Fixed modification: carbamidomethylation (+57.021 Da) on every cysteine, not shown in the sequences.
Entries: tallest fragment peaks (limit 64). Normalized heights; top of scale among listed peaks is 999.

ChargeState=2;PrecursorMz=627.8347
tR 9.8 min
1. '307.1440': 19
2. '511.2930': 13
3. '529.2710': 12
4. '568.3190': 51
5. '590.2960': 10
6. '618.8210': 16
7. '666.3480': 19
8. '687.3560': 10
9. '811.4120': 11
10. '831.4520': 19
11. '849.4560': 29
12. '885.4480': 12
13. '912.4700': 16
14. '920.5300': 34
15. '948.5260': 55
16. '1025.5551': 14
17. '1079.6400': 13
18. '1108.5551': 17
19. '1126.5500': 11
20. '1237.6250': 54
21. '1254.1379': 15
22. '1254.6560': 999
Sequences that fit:
- RSPLGGPPSVCK (0.99)
Mods: only the fixed ones; Mass error: -0.2 ppm; Species: Mus musculus; Order not shown by the fragments: R1-G5, P8-S9
Ions assigned: 307.1440 y2 | 590.2960 y5 | 511.2930 b5 | 568.3190 b6 | 849.4560 b9 | 948.5260 b10 | 1108.5551 b11 | 831.4520 b9-H2O | 920.5300 a10 | 1254.6560 precursor

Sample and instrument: organism=Mus musculus. Recorded for this sample: extract: BONCAT-labelled protein enrichment (DBCO beads). The peptides come from proteins digested with trypsin. The instrument in this experiment was timsTOF Pro.